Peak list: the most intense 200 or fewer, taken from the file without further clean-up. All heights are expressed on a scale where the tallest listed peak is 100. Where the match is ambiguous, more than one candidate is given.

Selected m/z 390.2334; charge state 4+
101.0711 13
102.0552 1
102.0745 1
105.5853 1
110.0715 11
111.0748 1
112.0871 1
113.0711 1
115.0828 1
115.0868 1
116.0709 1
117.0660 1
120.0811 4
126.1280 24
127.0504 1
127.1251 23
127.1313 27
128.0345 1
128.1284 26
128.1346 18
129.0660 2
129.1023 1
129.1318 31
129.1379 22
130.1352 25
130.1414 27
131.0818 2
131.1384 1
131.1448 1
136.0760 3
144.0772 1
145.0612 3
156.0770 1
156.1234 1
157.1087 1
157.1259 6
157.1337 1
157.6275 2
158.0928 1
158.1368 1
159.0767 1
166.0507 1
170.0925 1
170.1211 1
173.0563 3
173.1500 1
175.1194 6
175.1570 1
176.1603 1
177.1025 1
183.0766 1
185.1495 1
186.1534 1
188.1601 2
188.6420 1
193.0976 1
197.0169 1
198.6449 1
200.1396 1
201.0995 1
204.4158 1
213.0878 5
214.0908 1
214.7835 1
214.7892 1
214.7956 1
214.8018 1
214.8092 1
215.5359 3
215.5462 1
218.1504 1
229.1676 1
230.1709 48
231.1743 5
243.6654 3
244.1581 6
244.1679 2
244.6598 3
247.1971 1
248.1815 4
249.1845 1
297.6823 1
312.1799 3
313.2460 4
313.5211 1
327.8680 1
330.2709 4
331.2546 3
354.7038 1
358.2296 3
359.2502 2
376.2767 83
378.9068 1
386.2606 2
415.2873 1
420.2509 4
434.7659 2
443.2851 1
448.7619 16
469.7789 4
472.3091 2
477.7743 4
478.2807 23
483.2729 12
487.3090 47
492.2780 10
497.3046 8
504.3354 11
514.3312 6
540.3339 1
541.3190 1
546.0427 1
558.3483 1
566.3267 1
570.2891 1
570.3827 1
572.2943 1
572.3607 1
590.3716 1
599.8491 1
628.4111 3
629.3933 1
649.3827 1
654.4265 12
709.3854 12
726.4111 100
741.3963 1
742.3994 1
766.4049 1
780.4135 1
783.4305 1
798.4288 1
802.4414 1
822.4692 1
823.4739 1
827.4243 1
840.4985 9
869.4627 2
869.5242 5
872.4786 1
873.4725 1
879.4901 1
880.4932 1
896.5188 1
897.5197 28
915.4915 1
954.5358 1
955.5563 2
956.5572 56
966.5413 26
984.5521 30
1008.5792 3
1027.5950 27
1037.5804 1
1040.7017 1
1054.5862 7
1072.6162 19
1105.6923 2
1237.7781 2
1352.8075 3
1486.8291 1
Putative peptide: (tmt)-QRPDLGSAQK(tmt)
Confidence in the match: 0.99
Alternative assignments: none found
Modified residues: a TMT 6/10/11-plex tag on the N-terminus and a TMT 6/10/11-plex tag on K10
Elemental formula: C61[13C]8H118N18[15N]2O20
Calculated monoisotopic mass: 1556.9040 Da
Matched intensity: 63%
Source protein: DNA replication licensing factor MCM4 (MCM4, P33991)
Residues: 114-123
Order not fixed by the main ion series: P3-D4
Peak identities: 376.2767 (y1 +K(tmt)), 188.6420 (y1++), 504.3354 (y2 +Q), 358.2296 (b1 +(tmt)-Q), 514.3312 (b2 +R), 726.4111 (b4 +PD), 420.2509 (b5++ +L), 896.5188 (b6 +G), 448.7619 (b6++), 492.2780 (b7++ +S), 1054.5862 (b8 +A), 359.2502 (y1-NH3), 487.3090 (y2-NH3), 244.1581 (y2-NH3++), 558.3483 (y3-NH3), 497.3046 (b2-NH3), 297.6823 (b3-NH3++), 709.3854 (b4-NH3), 354.7038 (b4-H2O++), 822.4692 (b5-NH3), 879.4901 (b6-NH3), 483.2729 (b7-H2O++), 117.0660 (GS-CO internal), 127.0504 (GS-H2O internal), 131.0818 (SA-CO internal), 145.0612 (GS internal), 159.0767 (SA internal), 213.0878 (PD internal), 101.0711 (imm Q), 112.0871 (imm R-NH3), 230.1709 (tag ion), 126.1280 (tag reporter), 127.1251 (tag reporter), 127.1313 (tag reporter), 128.1284 (tag reporter), 128.1346 (tag reporter), 129.1318 (tag reporter), 129.1379 (tag reporter), 130.1352 (tag reporter), 130.1414 (tag reporter), 131.1384 (tag reporter), 131.1448 (tag reporter), 102.0745 (imm Q M+1), 214.0908 (PD internal M+1), 231.1743 (tag ion M+1), 244.6598 (y2-NH3++ M+1)

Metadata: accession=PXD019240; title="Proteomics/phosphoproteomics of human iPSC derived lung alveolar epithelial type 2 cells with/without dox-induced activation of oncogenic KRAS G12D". The sample was taken from Homo sapiens. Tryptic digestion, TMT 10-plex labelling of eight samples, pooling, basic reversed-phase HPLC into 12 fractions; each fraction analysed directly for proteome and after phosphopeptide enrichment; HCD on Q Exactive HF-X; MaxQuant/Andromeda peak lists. Recorded for this sample: strain: iPSC line with NKX2-1 GFP and SFTPC tdTomato reporters; material: iPSC-derived alveolar epithelial type 2 cells; genotype: doxycycline-inducible KRAS G12D in AAVS1; extract: whole proteome; tmt mix: doxycycline vs vehicle. The proteins were cleaved with trypsin. Spectra were acquired on Q Exactive HF-X. These are deconvoluted peaks, so an ion of higher charge, the precursor included, can appear at its 1+ m/z.